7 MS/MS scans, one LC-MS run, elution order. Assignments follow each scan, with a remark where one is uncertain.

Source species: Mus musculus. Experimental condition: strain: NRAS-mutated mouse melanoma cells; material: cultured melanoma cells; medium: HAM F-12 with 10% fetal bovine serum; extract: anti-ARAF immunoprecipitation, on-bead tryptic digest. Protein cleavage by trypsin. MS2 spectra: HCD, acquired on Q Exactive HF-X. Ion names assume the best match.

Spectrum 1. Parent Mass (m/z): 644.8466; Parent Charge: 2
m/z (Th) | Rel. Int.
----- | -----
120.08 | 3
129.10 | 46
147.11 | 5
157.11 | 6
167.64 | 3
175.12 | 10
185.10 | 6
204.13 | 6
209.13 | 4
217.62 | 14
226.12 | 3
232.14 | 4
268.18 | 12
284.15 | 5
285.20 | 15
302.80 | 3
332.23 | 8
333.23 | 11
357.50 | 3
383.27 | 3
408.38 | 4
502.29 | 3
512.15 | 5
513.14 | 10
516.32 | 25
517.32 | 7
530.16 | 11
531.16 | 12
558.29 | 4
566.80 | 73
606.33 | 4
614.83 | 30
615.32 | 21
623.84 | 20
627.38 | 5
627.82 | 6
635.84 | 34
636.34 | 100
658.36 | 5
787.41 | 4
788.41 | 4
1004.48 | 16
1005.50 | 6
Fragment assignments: -
Peptide: unknown

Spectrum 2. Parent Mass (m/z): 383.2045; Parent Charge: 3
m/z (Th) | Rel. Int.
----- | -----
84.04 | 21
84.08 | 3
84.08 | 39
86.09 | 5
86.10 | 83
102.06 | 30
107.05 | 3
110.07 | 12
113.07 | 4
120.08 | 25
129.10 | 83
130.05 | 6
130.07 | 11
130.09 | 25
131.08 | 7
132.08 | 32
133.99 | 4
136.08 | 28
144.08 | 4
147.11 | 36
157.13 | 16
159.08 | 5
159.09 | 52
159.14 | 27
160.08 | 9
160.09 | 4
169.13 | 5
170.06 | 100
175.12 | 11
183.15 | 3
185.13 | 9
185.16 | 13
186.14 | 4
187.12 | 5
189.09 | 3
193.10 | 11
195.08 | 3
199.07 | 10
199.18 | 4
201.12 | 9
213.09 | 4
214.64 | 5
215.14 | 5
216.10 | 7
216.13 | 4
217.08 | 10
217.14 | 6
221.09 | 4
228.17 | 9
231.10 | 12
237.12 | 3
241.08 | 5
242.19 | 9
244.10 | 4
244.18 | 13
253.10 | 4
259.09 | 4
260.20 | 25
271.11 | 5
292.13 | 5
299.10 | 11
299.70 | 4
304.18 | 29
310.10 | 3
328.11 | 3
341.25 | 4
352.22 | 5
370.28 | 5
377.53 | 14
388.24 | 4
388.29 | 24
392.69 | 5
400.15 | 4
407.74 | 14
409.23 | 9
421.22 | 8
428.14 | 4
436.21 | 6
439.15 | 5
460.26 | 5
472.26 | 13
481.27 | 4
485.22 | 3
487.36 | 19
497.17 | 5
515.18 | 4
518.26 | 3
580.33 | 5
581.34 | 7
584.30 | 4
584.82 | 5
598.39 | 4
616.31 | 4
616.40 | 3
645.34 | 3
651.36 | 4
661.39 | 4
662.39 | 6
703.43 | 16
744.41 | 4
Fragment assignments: immonium E-H2O (84.04), immonium K-NH3 (84.08), immonium L/I (86.10), immonium E (102.06), y1-H2O (129.10), y1-NH3 (130.09), y1 (147.11), immonium W (159.09), immonium W 13C (160.09), y3-NH3²⁺ (186.14), y2-H2O (242.19), y4²⁺ (244.18), y2 (260.20), y5-H2O²⁺ (299.70), internal-VKL (341.25), y6²⁺ (352.22), y3-H2O (370.28), parent-NH3³⁺ (377.53), y3 (388.29), y7-H2O²⁺ (407.74), y8-H2O²⁺ (472.26), y4 (487.36), y5-H2O (598.39), y5 (616.40)
Peptide: WEESEVKLK, high

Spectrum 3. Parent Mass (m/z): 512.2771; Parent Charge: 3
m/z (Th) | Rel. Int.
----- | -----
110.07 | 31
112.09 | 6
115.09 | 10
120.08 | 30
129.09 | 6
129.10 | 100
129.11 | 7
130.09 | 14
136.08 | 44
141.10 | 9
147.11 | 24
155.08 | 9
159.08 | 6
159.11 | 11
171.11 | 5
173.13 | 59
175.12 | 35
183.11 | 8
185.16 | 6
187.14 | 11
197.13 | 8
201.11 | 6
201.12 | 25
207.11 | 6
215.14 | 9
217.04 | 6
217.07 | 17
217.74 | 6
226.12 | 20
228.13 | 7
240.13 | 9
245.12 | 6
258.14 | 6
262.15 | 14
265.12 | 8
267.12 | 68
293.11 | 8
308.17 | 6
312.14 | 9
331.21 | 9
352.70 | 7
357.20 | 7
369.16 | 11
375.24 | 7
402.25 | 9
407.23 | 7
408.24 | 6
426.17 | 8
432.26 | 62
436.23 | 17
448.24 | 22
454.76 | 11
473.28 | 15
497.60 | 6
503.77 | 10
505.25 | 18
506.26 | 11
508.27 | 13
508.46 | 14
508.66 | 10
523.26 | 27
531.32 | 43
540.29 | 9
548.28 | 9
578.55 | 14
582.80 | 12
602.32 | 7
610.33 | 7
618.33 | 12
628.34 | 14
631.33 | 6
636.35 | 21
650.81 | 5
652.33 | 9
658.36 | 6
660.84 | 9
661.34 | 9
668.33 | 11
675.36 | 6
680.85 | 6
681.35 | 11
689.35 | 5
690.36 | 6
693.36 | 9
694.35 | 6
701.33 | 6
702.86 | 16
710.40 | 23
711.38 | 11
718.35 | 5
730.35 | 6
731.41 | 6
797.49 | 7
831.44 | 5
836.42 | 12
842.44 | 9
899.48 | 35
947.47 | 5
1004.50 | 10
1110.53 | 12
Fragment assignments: immonium R-NH3 (112.09), immonium F (120.08), immonium R (129.11), y1 (175.12), a2 (187.14), b2-H2O (197.13), b2 (215.14), y3²⁺ (226.12), y5²⁺ (352.70), b7-H2O²⁺ (407.23), parent-H2O³⁺ (506.26), y4 (548.28), y10-NH3²⁺ (652.33), y10²⁺ (660.84), y10²⁺ 13C (661.34), b11²⁺ (680.85), y11-NH3²⁺ (702.86), y11²⁺ (711.38), b7 (831.44)
Peptide: ITMTIRDRPFER, fairly high

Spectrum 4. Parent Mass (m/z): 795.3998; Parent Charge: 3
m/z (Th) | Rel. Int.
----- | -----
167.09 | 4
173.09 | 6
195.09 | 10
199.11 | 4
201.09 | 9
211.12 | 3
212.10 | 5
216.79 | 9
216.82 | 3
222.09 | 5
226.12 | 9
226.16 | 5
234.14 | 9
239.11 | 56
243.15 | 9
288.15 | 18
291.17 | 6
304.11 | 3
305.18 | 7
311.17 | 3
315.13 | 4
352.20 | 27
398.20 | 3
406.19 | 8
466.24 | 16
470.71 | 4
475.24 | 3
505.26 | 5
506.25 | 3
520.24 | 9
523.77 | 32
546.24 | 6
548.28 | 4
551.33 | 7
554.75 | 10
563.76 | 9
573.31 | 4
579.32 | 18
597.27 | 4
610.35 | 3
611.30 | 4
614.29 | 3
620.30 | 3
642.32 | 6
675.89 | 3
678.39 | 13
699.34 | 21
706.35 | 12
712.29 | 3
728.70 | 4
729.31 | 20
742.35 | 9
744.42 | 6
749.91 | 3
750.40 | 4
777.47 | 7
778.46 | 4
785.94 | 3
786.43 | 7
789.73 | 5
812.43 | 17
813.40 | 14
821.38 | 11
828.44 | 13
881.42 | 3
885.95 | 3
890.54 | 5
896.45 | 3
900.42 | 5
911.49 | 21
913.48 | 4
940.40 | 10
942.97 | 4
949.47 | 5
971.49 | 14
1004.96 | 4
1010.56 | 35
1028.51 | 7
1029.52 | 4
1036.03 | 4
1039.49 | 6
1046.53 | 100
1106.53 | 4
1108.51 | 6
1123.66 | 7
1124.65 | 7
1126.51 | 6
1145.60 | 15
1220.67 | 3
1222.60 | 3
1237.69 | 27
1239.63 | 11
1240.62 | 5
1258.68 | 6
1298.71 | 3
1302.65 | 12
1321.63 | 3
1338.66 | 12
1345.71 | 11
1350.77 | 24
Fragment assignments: a2 (173.09), b2 (201.09), internal-PN (212.10), internal-PK (226.16), y2 (234.14), internal-NK (243.15), y3-NH3 (288.15), y3 (305.18), internal-PNV (311.17), b3 (315.13), internal-PNVS (398.20), y9-H2O²⁺ (466.24), b9²⁺ (470.71), y9²⁺ (475.24), b10²⁺ (520.24), y10²⁺ (523.77), y5 (548.28), b11-H2O²⁺ (554.75), b11²⁺ (563.76), y11²⁺ (573.31), b6-NH3 (597.27), internal-PNVSLV (610.35), b12-H2O²⁺ (611.30), b6 (614.29), b12²⁺ (620.30), y7 (706.35), b7-NH3 (712.29), y21³⁺ (728.70), b7 (729.31), parent-NH3³⁺ (789.73), y8 (821.38), y16²⁺ (828.44), y17²⁺ (885.95), b9 (940.40), y18²⁺ (942.97), y9 (949.47), y19²⁺ (971.49), y10-H2O (1028.51), b10 (1039.49), y10 (1046.53), b11-H2O (1108.51), b11 (1126.51), y11 (1145.60), y12 (1258.68), b13-NH3 (1321.63), b13 (1338.66), y13 (1345.71)
Peptide: AENKGNDPNVSLVPKDGTGWASK, high

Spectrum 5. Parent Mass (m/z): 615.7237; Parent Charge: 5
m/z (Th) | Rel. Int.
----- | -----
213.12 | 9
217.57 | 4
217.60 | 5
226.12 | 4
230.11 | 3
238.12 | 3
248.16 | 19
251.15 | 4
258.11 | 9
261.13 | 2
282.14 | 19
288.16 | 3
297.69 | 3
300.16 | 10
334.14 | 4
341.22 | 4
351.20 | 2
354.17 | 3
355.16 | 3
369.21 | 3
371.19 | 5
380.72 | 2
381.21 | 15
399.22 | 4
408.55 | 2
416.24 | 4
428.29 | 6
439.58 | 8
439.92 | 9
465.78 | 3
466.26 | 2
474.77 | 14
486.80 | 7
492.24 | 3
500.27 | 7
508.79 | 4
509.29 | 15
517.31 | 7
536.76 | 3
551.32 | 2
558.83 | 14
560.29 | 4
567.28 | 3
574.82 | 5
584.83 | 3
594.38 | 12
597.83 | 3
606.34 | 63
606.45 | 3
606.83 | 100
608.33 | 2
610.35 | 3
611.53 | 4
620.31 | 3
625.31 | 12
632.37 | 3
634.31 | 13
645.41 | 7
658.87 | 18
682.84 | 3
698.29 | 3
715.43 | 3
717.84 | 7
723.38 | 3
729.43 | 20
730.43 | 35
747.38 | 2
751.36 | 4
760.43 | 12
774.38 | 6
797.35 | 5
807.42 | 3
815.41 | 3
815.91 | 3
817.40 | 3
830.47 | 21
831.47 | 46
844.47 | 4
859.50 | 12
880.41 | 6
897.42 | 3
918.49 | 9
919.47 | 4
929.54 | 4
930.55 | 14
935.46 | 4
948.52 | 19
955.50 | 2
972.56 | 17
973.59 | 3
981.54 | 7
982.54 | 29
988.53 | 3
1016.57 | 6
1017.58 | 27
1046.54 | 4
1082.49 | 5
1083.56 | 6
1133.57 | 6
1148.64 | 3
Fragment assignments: b2 (251.15), y5²⁺ (297.69), y12³⁺ (439.58), y12³⁺ 13C (439.92), y8²⁺ (474.77), y10²⁺ (574.82), y5 (594.38), b11-H2O²⁺ (625.31), b11²⁺ (634.31), y12²⁺ (658.87), b12²⁺ (682.84), b6 (751.36), b15²⁺ (815.41), b15²⁺ 13C (815.91), b7 (880.41), y8 (948.52), y10 (1148.64)
Peptide: HLEELEEKSATPPPAEPASLPQEPPKPR, fairly high

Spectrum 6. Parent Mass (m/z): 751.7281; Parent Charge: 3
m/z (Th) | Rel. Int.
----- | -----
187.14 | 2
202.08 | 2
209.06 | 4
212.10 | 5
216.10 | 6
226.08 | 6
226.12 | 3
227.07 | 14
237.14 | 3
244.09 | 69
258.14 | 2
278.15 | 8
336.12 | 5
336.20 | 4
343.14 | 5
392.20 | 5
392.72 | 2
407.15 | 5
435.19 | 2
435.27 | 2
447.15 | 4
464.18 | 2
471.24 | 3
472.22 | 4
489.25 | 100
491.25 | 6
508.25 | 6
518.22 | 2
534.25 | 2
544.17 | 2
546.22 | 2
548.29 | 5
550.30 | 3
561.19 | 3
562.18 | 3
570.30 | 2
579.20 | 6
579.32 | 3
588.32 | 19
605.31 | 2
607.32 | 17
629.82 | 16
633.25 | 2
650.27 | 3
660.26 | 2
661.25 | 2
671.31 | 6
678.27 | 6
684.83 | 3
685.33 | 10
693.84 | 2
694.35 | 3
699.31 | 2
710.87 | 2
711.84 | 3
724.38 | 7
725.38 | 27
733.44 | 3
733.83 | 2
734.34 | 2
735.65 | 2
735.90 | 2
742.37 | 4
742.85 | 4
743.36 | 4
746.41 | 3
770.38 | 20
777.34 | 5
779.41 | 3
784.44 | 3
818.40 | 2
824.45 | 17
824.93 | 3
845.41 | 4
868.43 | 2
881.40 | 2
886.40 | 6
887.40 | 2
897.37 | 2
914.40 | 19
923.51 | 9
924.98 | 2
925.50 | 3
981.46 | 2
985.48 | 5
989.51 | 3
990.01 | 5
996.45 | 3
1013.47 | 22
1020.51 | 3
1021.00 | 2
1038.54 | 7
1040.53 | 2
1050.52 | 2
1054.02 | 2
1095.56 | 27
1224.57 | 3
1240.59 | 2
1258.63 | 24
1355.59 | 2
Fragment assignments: y2-H2O (258.14), y5 (605.31), b12²⁺ (710.87), y12²⁺ (742.37), b14²⁺ (824.93), b15²⁺ (868.43), b16²⁺ (924.98), b17²⁺ (989.51), b17²⁺ 13C (990.01), y18-NH3²⁺ (1040.53), b18²⁺ (1054.02), y10 (1240.59)
Peptide: RQPPPPPRSPFYLDSLEEK, fairly high

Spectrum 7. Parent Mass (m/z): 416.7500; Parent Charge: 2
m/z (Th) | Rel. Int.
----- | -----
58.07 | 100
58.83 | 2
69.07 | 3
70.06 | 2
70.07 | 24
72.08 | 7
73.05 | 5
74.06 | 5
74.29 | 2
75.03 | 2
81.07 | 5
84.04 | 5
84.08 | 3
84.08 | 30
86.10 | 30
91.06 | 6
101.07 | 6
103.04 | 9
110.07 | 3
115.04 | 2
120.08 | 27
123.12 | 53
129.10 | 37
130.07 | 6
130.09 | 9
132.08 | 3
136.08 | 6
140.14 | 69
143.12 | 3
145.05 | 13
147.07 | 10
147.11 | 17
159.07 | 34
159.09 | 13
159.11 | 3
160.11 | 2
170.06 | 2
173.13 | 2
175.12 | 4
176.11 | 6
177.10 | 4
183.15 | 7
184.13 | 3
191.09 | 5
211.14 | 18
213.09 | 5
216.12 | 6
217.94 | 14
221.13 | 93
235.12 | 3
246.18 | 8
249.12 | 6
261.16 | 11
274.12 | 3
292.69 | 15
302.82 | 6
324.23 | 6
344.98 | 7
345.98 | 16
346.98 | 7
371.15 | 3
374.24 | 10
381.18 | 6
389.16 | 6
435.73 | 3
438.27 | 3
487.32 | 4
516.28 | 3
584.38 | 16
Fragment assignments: immonium P (70.07), a1 (74.06), immonium K-NH3 (84.08), immonium L/I (86.10), immonium F (120.08), y1-H2O (129.10), y1-NH3 (130.09), y1 (147.11), a2 (221.13), b2 (249.12), y2 (261.16), y5²⁺ (292.69), internal-PLL (324.23), y3 (374.24), internal-PLLN (438.27), y4 (487.32), y5 (584.38)
Peptide: TFPLLNK, high